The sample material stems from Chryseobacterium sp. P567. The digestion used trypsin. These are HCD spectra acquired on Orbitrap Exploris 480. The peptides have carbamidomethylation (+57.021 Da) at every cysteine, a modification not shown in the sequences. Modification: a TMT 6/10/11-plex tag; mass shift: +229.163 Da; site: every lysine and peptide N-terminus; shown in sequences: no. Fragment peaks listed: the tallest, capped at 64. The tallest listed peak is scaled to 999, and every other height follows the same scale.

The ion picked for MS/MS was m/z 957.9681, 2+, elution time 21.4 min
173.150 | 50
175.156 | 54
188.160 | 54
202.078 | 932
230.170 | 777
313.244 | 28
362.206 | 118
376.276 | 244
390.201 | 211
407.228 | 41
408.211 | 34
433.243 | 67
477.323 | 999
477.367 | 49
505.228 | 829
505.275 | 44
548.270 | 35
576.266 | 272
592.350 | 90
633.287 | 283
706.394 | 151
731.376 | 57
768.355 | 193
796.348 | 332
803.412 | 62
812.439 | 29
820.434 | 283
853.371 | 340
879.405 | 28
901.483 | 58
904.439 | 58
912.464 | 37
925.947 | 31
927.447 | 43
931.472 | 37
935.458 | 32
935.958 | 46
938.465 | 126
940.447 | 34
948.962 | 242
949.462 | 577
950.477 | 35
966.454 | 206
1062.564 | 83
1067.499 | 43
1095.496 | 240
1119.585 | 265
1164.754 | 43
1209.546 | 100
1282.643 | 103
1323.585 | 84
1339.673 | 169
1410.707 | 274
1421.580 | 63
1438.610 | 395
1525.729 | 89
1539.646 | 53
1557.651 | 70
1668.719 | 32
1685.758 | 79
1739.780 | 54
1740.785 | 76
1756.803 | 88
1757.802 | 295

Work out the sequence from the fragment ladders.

For the precursor at m/z 957.9681 in charge state 2+, the neutral mass is 1913.922 Da.

y ions read from the C-terminal end; the starting point is water plus a proton (19.018):
y1 376.276: +357.258 = K(+229.16)
y2 477.323: +101.047 = T
y3 592.350: +115.027 = D
y4 706.394: +114.044 = N
y5 820.434: +114.040 = N
y7 1062.564: +242.130 = a gap that may be E + L/I (this step gives no order)
y8 1119.585: +57.021 = G
y9 1282.643: +163.058 = Y
y10 1339.673: +57.030 = G
y11 1410.707: +71.034 = A
y12 1525.729: +115.022 = D
Gap between the last y ion and the whole peptide (MH+): 389.20 = C(+57.02) with the terminal +229.16

Reading from the N-terminal end, the b series starts at a proton (1.007):
b1 390.201: +389.194 = C(+57.02) with the terminal +229.16
b2 505.228: +115.027 = D
b3 576.266: +71.038 = A
b4 633.287: +57.021 = G
b5 796.348: +163.061 = Y
b6 853.371: +57.023 = G
b7 966.454: +113.083 = L/I
b8 1095.496: +129.042 = E
b9 1209.546: +114.050 = N
b10 1323.585: +114.039 = N
b11 1438.610: +115.025 = D
b12 1539.646: +101.036 = T
Remaining mass between the last b ion and MH+ - H2O: 357.27 = K(+229.16)

We match the spectrum to CDAGYGIENNDTK, calculated mass 1913.919 Da. Telling L from I takes more than these masses.

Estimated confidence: almost certain, 99%
Matched peaks:
y2: 477.323
b2: 505.228
cleaved tag: 230.170
b11: 1438.610
b6: 853.371
b5: 796.348
b4: 633.287
y5: 820.434
y11: 1410.707
b3: 576.266
y8: 1119.585
y1: 376.276
p-H2O^2: 948.962
b8: 1095.496
b1: 390.201
b7: 966.454
a5: 768.355
y10: 1339.673
y4: 706.394
a7: 938.465
a1: 362.206
y9: 1282.643
b9: 1209.546
y3: 592.350
y12: 1525.729
b10: 1323.585
y7: 1062.564
b11-NH3: 1421.580
y5-NH3: 803.412
b12: 1539.646
a8: 1067.499
y6-H2O: 931.472
a3: 548.270